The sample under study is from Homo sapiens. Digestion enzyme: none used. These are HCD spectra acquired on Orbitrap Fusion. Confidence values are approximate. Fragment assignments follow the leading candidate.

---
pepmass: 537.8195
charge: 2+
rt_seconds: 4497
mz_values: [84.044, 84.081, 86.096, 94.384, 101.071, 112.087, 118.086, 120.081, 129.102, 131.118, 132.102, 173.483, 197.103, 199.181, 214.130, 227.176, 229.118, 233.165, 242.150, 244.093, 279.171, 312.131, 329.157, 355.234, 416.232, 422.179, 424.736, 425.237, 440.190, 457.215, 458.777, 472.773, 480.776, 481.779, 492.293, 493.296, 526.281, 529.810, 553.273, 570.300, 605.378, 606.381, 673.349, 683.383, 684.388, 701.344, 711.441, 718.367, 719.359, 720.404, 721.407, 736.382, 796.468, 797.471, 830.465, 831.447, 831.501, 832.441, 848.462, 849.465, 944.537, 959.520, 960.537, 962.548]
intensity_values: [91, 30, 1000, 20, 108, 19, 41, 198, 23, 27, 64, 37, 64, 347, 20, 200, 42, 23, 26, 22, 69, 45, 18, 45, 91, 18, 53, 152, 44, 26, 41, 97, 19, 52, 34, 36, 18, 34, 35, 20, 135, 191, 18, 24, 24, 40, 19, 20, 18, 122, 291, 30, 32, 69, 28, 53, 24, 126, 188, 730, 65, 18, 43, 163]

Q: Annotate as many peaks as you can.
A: {"132.102": "y1 +I", "279.171": "y2 +F", "605.378": "y5 +GRI", "720.404": "y6 +D", "848.462": "y7 +Q", "424.736": "y7++", "227.176": "b2 +IL", "355.234": "b3 +Q", "683.383": "b6 +DGR", "796.468": "b7 +I", "199.181": "a2", "214.130": "int. GR", "242.150": "int. LQ", "244.093": "int. QD", "329.157": "int. DGR", "457.215": "int. QDGR", "84.044": "immonium Q-NH3", "86.096": "immonium L/I", "101.071": "immonium Q", "112.087": "immonium R-NH3", "120.081": "immonium F"}

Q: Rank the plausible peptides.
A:
1. ILQDGRIFI - 99%

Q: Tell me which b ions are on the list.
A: b2, b3, b6 and b7.